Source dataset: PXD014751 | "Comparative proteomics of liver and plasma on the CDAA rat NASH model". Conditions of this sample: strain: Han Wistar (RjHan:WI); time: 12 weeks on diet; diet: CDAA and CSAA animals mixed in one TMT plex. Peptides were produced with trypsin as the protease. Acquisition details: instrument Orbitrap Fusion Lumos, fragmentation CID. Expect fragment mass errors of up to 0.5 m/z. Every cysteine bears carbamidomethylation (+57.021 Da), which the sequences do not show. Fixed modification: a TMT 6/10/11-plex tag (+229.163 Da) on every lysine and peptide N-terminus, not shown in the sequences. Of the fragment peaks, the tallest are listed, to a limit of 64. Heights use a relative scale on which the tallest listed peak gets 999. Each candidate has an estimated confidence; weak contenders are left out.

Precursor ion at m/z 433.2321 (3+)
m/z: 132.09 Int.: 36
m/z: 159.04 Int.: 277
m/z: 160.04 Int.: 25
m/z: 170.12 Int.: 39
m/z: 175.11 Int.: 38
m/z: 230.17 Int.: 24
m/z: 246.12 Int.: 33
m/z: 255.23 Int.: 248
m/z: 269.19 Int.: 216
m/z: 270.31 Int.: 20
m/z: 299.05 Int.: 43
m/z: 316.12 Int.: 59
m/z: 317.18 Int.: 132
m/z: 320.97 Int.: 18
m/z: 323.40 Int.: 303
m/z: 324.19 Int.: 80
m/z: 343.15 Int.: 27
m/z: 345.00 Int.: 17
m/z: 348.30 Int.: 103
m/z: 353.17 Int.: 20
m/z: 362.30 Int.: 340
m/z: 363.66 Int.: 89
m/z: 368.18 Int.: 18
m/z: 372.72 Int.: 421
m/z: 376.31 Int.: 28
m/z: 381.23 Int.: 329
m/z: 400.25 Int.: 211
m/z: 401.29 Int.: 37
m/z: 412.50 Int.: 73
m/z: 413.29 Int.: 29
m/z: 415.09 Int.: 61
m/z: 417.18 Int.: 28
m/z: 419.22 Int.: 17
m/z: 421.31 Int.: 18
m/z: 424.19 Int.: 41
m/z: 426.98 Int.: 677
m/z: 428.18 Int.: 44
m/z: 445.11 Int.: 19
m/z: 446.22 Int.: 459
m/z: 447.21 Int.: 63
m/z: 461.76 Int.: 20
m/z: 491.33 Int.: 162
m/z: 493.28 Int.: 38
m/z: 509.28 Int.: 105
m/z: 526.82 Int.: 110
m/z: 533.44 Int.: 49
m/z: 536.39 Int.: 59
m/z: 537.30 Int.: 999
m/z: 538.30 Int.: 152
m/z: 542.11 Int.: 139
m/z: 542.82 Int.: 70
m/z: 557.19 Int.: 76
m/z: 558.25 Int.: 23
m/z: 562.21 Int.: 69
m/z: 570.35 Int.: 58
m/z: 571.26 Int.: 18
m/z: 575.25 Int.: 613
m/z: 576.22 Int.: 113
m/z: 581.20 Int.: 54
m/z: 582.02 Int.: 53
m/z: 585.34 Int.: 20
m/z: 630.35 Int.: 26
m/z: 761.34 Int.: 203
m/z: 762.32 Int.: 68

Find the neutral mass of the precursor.
1296.674 Da, which is the difference m/z − 1.00728 multiplied by 3.

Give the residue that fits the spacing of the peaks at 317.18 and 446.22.
The spacing of 129.04 matches glutamate (E), whose residue mass is 129.04.

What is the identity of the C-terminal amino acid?
R, arginine.

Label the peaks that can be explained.
175.11: y1 +R | 246.12: y2 +A | 317.18: y3 +A | 446.22: y4 +E | 575.25: y5 +E | 761.34: y6 +W | 381.23: y6++ | 343.15: b1 +L | 400.25: b2 +G | 537.30: b3 +H | 269.19: b3++ | 362.30: b4++ +W | 426.98: b5++ +E | 491.33: b6++ +E | 526.82: b7++ +A | 509.28: a3 | 159.04: imm W | 401.29: b2 M+1 | 447.21: y4 M+1 | 538.30: b3 M+1 | 576.22: y5 M+1 | 762.32: y6 M+1

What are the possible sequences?
LGHWEEAAR [99%]